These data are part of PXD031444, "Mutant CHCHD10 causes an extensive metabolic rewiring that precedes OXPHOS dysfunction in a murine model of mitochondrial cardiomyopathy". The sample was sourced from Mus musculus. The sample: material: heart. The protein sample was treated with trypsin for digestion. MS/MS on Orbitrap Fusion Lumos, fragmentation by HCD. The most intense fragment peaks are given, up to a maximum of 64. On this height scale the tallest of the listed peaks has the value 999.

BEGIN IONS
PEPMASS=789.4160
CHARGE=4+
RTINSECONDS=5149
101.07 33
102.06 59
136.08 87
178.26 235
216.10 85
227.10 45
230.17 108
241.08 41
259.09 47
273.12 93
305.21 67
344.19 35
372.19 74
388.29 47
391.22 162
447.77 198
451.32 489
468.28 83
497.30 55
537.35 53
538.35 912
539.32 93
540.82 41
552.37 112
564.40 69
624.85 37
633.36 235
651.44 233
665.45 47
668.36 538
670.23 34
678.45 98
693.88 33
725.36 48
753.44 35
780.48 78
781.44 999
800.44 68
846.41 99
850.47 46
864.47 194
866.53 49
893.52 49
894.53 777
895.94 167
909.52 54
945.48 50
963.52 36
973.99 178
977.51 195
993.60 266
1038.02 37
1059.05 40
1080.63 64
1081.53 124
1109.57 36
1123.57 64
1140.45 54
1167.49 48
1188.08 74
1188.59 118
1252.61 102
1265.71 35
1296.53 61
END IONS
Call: (+304.21)-YAELLVSQGVVNQPEYEEEISK(+304.21), carrying a sodium ion in place of a proton (+21.982 Da) at an undetermined site
Estimated probability: 90%
Protein: 2-oxoglutarate dehydrogenase complex component E1 (Ogdh, Q60597)
Position in protein: 540-561
Precursor neutral mass: 3153.635 Da
Peaks accounted for: y1 (451.32); y2 (538.35); y3 (651.44); y4 (780.48); y5 (909.52); y9^2 (725.36); y11^2 (846.41); y12^2 (895.94); y13^2 (945.48); y14^2 (973.99); y15^2 (1038.02); y16^2 (1081.53); b1 (468.28); b2 (539.32); b3 (668.36); b4 (781.44); b5 (894.53); b6 (993.60); b7 (1080.63); b9 (1265.71); a4 (753.44); a5 (866.53); internal-SQ (216.10); internal-EE-H2O (241.08); internal-EE (259.09); internal-SQG (273.12); internal-VSQG (372.19); internal-PE(+21.98)YEE (670.23); imm Q (101.07); imm E (102.06); imm Y (136.08); intact tag (305.21)